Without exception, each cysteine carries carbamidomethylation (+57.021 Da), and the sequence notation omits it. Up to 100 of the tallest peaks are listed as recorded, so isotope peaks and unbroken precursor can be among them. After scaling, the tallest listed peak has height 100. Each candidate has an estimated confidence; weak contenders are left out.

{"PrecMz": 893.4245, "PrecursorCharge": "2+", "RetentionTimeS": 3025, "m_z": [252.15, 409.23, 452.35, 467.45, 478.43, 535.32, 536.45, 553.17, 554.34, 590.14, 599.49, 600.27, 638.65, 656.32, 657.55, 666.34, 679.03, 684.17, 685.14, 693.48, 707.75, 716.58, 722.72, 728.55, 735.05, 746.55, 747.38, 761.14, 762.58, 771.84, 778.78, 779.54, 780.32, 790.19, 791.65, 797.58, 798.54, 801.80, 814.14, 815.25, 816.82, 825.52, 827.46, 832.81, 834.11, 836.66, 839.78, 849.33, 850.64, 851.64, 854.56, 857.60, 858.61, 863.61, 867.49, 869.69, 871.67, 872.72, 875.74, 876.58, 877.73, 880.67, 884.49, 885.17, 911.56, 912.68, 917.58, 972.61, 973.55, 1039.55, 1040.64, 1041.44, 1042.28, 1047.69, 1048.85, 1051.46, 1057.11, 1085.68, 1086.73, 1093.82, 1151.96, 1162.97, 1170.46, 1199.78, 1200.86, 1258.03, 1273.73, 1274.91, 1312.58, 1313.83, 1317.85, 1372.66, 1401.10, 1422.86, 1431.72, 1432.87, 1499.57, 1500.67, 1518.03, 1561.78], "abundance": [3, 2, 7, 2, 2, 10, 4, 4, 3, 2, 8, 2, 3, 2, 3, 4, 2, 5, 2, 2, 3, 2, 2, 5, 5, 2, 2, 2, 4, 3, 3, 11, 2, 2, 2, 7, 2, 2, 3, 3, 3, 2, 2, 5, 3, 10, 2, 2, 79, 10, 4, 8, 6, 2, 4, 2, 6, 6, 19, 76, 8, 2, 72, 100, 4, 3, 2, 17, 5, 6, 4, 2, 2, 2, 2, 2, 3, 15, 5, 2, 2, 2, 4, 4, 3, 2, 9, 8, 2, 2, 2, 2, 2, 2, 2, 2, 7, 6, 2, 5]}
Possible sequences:
  QPEGTGMIDEEFTVAR(+6.02) - 99%
Chemical formula: C69[13C]6H118N20O28S
Share of listed intensity explained: 25%
Bonds covered: 9 of 15
Protein's organism: Mus musculus
Stretches of unproven order: Q1-E3, G4-T5, G6-M7, T13-V14, A15-R16
Peak labels: 252.15 (y2); 452.35 (y4); 599.49 (y5); 716.58 (y13^2); 728.55 (y6); 857.60 (y7); 858.61 (y7 iso1); 884.49 (prec-18^2); 911.56 (b9-18); 912.68 (b9-18 iso1); 972.61 (y8); 973.55 (y8 iso1); 1085.68 (y9); 1086.73 (y9 iso1); 1199.78 (y10-17); 1200.86 (y10-17 iso1); 1273.73 (y11); 1274.91 (y11 iso1)

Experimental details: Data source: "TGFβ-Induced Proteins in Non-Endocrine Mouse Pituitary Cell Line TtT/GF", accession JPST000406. Species of origin: Mus musculus. The sample: strain: TtT/GF; material: cultured cells; silac mix: vehicle (light) and TGFβ (heavy); fraction: fraction 2. The proteins were cleaved with trypsin. Mass spectrometer: LTQ Orbitrap. The fragment scans are low resolution (about ±0.5 m/z).